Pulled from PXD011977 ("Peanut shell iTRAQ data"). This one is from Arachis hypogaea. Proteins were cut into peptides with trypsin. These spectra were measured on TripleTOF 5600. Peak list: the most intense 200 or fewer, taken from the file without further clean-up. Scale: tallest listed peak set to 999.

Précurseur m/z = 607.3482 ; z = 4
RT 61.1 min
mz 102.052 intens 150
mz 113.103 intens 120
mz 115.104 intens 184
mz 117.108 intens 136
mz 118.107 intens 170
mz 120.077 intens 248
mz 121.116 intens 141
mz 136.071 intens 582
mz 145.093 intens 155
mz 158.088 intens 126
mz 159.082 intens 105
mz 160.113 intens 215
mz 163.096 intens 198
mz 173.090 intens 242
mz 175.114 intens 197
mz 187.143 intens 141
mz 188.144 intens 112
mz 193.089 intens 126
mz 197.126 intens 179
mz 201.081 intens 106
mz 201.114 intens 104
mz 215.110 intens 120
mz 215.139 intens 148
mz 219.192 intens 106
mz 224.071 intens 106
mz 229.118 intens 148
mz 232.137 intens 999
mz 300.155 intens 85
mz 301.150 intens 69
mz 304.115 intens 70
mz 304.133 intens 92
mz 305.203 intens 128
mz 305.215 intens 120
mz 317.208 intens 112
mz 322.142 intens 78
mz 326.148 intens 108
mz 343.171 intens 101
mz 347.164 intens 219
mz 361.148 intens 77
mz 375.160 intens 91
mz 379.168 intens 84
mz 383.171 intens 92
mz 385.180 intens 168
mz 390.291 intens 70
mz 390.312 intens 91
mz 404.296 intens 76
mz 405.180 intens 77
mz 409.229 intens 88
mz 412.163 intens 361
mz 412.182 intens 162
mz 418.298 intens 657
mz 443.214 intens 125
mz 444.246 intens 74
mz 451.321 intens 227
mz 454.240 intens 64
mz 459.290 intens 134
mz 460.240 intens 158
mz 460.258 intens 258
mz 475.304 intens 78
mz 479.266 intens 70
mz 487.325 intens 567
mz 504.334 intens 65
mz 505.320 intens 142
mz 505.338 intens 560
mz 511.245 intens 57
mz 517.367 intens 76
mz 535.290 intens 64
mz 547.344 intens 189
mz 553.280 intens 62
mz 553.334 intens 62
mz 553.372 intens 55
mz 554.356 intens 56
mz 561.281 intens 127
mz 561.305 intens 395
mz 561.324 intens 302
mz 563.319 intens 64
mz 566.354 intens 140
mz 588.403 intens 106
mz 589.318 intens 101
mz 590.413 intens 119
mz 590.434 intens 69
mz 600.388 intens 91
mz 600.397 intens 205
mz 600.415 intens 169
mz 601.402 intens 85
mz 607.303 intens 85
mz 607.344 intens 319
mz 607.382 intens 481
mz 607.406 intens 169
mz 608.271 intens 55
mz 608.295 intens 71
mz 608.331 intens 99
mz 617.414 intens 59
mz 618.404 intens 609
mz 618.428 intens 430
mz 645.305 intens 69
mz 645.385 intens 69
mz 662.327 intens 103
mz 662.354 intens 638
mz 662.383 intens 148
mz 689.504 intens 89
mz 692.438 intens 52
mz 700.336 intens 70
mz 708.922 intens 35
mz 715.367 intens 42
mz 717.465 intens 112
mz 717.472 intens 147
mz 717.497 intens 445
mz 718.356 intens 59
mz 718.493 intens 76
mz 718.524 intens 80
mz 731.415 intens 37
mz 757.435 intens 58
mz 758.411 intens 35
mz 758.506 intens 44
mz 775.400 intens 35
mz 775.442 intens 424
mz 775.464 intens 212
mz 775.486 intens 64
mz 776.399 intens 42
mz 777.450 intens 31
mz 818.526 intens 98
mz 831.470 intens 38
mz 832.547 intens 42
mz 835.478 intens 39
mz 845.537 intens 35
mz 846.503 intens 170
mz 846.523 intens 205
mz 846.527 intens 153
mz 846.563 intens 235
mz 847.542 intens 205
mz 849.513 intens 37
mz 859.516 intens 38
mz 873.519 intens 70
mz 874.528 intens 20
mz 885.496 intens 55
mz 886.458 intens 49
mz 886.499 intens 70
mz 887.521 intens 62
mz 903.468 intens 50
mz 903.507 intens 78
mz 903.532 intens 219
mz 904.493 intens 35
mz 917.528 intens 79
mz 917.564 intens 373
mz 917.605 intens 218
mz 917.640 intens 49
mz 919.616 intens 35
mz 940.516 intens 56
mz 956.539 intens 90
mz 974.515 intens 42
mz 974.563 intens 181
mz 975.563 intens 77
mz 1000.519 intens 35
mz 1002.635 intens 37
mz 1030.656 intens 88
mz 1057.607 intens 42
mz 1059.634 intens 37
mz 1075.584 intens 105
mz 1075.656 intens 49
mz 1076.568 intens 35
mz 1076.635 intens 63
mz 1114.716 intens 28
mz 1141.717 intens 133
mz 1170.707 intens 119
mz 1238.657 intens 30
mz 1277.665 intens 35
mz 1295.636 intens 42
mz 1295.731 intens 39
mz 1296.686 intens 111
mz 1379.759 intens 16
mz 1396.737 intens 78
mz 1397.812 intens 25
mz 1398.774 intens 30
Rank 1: (itraq8)-ISLVEALTGYTAQLTTLDGR (confidence 99%)
Chemical formula: C100[13C]7H180N27[15N]O35
Precursor mass error: +10.9 ppm
Backbone bonds with an ion: 17 of 19
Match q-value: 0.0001
Measured neutral mass: 2425.364 Da
Order not fixed by the main ion series: T8-G9, G19-R20
Interpreted peaks: 113.103 = reporter, 115.104 = reporter, 117.108 = reporter, 118.107 = reporter, 121.116 = reporter, 215.110 = y2-NH3, 232.137 = y2, 300.155 = VEA internal, 301.150 = TAQ internal, 304.133 = TGY-H2O internal, 305.215 = whole tag, 322.142 = TGY internal, 347.164 = y3, 418.298 = b1, 444.246 = QLTT internal, 460.258 = y4, 487.325 = b2-H2O, 505.320 = b2, 561.305 = y5, 590.413 = a3, 600.397 = b3-H2O, 601.402 = b3-H2O iso1, 607.344 = precursor⁴⁺, 618.404 = b3, 662.354 = y6, 717.472 = b4, 757.435 = y7-H2O, 758.411 = y7-NH3, 775.442 = y7, 846.523 = b5, 885.496 = y8-H2O, 886.458 = y8-NH3, 903.507 = y8, 917.564 = b6, 956.539 = y9-H2O, 974.515 = y9, 1030.656 = b7, 1075.584 = y10, 1170.707 = b9-H2O, 1238.657 = y11, 1277.665 = y12-H2O, 1396.737 = y13